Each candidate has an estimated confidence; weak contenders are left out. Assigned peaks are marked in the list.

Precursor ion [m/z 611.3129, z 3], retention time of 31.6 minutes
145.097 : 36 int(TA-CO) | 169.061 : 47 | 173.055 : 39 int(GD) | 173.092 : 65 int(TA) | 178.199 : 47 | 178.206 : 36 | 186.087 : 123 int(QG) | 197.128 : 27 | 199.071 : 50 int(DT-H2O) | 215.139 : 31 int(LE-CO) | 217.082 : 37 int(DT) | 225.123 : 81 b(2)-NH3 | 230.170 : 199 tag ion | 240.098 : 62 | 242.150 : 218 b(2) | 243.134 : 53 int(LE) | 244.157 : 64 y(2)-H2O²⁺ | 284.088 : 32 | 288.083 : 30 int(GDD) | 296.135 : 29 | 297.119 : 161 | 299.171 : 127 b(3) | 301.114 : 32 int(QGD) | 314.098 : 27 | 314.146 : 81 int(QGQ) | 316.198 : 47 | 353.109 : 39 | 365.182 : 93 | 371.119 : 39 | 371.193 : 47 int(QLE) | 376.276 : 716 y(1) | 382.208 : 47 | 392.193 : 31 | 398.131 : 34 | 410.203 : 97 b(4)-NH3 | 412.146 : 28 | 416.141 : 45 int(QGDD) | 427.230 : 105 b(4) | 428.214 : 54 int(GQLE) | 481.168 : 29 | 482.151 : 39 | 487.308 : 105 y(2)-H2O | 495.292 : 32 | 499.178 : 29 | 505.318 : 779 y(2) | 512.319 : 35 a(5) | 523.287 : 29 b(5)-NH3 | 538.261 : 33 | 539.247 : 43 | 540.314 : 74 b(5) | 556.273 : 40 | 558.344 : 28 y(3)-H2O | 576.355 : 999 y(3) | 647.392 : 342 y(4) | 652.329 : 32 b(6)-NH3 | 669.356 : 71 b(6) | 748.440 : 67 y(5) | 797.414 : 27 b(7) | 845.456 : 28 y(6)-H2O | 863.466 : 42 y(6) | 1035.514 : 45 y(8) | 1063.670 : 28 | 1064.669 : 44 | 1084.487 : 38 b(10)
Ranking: {"LQGQLEQGDDTAAEK[TMT6plex]": "very high, 99%"}
PTMs: a TMT 6/10/11-plex tag on K15
Calculated mass: 1830.9162 Da
Precursor mass error: +0.4 ppm
Cleavages seen: 12 of 14
Protein match: ATP-binding cassette sub-family F member 1 (Abcf1, Q6P542)
Protein positions: 389-403
Organism: Mus musculus
Measured neutral mass: 1830.917 Da

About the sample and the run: The sample derives from Mus musculus. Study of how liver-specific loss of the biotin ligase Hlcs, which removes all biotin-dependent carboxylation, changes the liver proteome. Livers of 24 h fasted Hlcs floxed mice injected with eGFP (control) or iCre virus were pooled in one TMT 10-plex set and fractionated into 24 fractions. The sample: run type: fraction series; material: liver; genotype: Hlcs floxed; time: 24 h fasted; tmt mix: eGFP-injected control and iCre-injected Hlcs liver knockout; fraction: 16. Proteins were subjected to digestion with trypsin. Tandem mass spectra were obtained on Orbitrap Fusion Lumos by means of HCD fragmentation.